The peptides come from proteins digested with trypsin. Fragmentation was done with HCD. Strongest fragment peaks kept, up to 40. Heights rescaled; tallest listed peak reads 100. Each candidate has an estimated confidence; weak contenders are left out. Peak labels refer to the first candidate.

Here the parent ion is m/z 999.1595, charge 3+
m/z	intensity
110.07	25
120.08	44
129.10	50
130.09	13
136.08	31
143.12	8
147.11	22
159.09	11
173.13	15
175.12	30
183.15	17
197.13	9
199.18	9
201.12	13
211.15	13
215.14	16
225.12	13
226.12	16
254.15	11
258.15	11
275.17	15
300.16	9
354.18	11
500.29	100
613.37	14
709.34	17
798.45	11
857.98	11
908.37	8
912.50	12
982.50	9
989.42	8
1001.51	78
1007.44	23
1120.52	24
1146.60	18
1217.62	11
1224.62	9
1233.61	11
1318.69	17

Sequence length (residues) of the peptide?
27 amino acid residues.

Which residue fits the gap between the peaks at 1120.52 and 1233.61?
A gap of 113.09 fits leucine or isoleucine (L/I), residue mass 113.08.

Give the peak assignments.
500.29 y4, 129.10 y1-H2O, 120.08 immonium F, 1120.52 b10, 1007.44 b9, 147.11 y1, 1146.60 y10, 183.15 LP-CO internal, 1318.69 y12, 226.12 PQ internal, 275.17 y2, 173.13 TV-CO internal, 613.37 y5, 211.15 LP internal, 130.09 y1-NH3, 201.12 TV internal, 912.50 y8, 1217.62 y11, 1233.61 b11, 798.45 y7, 354.18 PQQ internal, 258.15 y2-NH3, 982.50 y9-NH3, 989.42 b9-H2O, 908.37 b8

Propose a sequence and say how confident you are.
GDFKDEDTVLIDTEVTAFSNGQLPQQK (confidence 99%)

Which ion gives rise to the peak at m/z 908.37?
m/z 908.37 represents b8, namely the first 8 residues (GDFKDEDT), charge 1+.

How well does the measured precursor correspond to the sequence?
Theoretical m/z = 999.1559, thus error = +3.6 ppm.

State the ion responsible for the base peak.
m/z 500.29 represents y4, namely the last 4 residues (PQQK), charge 1+.